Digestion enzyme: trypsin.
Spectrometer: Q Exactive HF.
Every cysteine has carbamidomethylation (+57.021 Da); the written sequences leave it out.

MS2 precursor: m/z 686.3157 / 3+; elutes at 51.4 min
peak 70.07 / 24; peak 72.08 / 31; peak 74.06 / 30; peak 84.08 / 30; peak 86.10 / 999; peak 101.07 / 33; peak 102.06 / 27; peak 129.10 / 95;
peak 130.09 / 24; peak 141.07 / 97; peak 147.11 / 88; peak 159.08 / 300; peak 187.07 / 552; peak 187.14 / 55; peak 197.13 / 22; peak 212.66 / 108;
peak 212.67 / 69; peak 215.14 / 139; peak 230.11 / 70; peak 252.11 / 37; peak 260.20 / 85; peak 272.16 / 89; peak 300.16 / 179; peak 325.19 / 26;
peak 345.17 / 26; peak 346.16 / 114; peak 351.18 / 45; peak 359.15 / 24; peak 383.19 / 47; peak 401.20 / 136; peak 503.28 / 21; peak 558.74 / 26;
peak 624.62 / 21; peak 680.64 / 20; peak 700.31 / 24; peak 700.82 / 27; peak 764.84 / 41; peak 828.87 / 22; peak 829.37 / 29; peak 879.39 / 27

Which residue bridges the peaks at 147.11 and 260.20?
A residue mass of 113.08, that of leucine or isoleucine (L/I), matches the observed gap of 113.09.

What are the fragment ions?
m/z 74.06: y1 2+
m/z 84.08: K-NH3 immonium
m/z 86.10: L/I immonium
m/z 101.07: Q immonium
m/z 102.06: E immonium
m/z 129.10: y1-H2O
m/z 130.09: y1-NH3
m/z 147.11: y1
m/z 159.08: a2
m/z 187.07: b2
m/z 187.14: int(IT-CO)
m/z 197.13: int(IT-H2O)
m/z 215.14: int(IT)
m/z 230.11: int(TQ)
m/z 260.20: y2
m/z 272.16: a3
m/z 300.16: b3
m/z 359.15: int(TQE)
m/z 383.19: b4-H2O
m/z 401.20: b4
m/z 503.28: y4
m/z 680.64: parent-NH3 3+
m/z 700.31: y11 2+
m/z 700.82: y11 2+ isotope
m/z 764.84: y12 2+
m/z 828.87: y13 2+
m/z 829.37: y13 2+ isotope
m/z 879.39: y14 2+

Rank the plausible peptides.
GEITQEEYEKAM[+15.9949]ENEIK (99%)

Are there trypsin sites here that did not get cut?
Cleavage did not occur after K10; the total is 1.

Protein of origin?
5-methyltetrahydropteroyltriglutamate--homocysteine S-methyltransferase (CNAG_01890, J9VXF1), residues 458 to 474.